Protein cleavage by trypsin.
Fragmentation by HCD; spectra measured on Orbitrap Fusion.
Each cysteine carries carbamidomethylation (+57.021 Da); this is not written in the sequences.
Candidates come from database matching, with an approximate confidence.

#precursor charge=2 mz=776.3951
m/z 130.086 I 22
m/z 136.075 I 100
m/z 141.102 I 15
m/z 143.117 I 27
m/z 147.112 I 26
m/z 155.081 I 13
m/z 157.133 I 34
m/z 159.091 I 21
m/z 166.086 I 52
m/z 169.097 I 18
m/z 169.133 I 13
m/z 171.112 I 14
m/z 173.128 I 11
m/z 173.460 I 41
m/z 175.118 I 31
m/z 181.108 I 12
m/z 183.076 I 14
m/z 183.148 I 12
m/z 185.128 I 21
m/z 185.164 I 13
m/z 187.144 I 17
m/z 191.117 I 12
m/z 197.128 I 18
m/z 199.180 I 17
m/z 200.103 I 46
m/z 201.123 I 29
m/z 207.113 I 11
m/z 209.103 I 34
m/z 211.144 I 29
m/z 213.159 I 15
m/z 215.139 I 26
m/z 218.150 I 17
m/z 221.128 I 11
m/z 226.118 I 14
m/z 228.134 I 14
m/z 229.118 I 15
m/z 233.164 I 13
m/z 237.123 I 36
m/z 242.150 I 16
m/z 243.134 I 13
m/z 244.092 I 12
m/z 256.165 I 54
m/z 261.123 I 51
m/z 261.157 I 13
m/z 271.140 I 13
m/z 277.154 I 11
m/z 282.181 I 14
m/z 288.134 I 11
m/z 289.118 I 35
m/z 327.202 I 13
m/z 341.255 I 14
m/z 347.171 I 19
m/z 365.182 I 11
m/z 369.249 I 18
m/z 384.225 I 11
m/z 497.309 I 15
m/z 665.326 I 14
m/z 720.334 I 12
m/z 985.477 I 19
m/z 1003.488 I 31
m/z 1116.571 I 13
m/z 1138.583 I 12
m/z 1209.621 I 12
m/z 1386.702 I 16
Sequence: VGVIGAGTM(ox)GSGIAQAF (firm, 99%)
Modifications: oxidation on M9
Elemental formula: C67H110N18O22S
Mass error: -0.4 ppm
Explained intensity: 22%
Neutral mass: 1550.776 Da
Explained peaks: b3 256.165 | y1 166.086 | y2 237.123 | b12 1003.488 | b12-H2O 985.477 | y3-H2O 347.171 | b4 369.249 | b16 1386.702 | b6 497.309 | a4 341.255 | b13 1116.571 | y3 365.182